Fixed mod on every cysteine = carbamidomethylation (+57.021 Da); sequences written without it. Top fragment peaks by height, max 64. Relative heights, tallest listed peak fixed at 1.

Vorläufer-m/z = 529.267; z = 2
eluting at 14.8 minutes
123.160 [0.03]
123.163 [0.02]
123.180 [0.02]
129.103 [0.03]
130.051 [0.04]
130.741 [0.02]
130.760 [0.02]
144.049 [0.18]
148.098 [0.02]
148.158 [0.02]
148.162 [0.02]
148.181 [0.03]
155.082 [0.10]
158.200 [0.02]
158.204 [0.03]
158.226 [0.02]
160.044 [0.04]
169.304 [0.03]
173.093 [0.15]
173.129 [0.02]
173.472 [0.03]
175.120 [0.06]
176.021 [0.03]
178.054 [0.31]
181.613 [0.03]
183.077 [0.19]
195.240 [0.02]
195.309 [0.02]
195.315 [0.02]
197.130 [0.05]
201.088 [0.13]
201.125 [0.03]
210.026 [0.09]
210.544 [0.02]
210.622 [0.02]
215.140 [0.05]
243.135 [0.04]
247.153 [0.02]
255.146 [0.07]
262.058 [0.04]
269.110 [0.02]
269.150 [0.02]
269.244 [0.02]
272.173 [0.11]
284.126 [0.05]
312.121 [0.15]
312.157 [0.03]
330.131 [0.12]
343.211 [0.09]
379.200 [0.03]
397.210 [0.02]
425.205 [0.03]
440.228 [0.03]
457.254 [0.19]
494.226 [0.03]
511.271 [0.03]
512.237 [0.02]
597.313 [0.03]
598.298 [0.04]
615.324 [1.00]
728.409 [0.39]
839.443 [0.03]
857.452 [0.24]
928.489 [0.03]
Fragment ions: 615.324 -> y6; 728.409 -> y7; 857.452 -> y8; 457.254 -> y4; 183.077 -> b2-H2O; 173.093 -> a2; 312.121 -> b3-H2O; 201.088 -> b2; 330.131 -> b3; 272.173 -> y2; 343.211 -> y3; 255.146 -> y2-NH3; 175.120 -> y1; 215.140 -> int EL-CO; 598.298 -> y6-NH3; 243.135 -> int EL; 597.313 -> y6-H2O; 839.443 -> y8-H2O; 440.228 -> y4-NH3; 928.489 -> y9; 201.125 -> int LS; 425.205 -> b4-H2O; 512.237 -> b5-H2O; 173.129 -> int LS-CO
Candidate peptides:
1) EAELSANAPR | secure
Intensity explained: 66%
Backbone bonds with an ion: 8 of 9
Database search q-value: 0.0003
Protein match: Hydrazine synthase subunit alpha (kuste2861, Q1Q0T2)
Cleavage: one end was not made by the enzyme
Residues whose order the peaks leave open: S5-A6

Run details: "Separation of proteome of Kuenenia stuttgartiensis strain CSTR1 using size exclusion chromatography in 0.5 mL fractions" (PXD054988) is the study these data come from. The analysed material came from Candidatus Kuenenia stuttgartensis. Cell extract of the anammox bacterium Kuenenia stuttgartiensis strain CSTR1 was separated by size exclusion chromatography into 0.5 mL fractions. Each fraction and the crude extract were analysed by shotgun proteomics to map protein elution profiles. The sample: run type: fraction series; strain: CSTR1; material: cell extract; extract: size exclusion fraction F18 (0.5 mL); fraction: F18. enzyme=trypsin. How were the spectra acquired? On Orbitrap Fusion, using HCD.